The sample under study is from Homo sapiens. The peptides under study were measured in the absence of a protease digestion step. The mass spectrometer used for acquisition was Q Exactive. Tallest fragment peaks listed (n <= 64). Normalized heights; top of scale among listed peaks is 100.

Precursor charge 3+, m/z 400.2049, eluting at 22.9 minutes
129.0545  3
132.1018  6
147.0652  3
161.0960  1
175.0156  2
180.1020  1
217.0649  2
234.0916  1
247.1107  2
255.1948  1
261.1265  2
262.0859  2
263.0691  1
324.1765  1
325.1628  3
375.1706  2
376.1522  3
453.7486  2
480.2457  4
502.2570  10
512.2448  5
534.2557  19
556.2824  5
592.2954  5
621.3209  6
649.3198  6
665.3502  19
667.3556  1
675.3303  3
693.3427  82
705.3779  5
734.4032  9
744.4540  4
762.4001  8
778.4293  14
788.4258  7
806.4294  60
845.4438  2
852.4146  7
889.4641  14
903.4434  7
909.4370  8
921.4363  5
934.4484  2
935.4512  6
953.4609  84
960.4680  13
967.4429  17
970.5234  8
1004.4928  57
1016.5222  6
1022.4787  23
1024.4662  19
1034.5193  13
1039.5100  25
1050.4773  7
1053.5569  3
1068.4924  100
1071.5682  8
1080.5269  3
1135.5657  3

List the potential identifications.
TPRSGGHLM[Oxidation]NL (confidence 99%)

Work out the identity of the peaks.
y1 132.1018; y3-18 375.1706; y3-17 376.1522; b10^2 534.2557; b6 556.2824; PRSGGH internal 592.2954; a7 665.3502; b7-18 675.3303; b7 693.3427; a8 778.4293; b8 806.4294; b9-64 889.4641; b9-18 935.4512; b9 953.4609; b10-17 1050.4773; y10-17 1080.5269

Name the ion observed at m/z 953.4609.
The signal at m/z 953.4609 is annotated b9: the first 9 residues (TPRSGGHLM), charge 1+.

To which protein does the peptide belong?
Mediator of RNA polymerase II transcription subunit 1 (MED1, Q15648), residues 212 to 222.

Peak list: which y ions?
y1.

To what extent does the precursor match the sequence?
The deviation from the calculated m/z of 400.2048 is +0.4 ppm.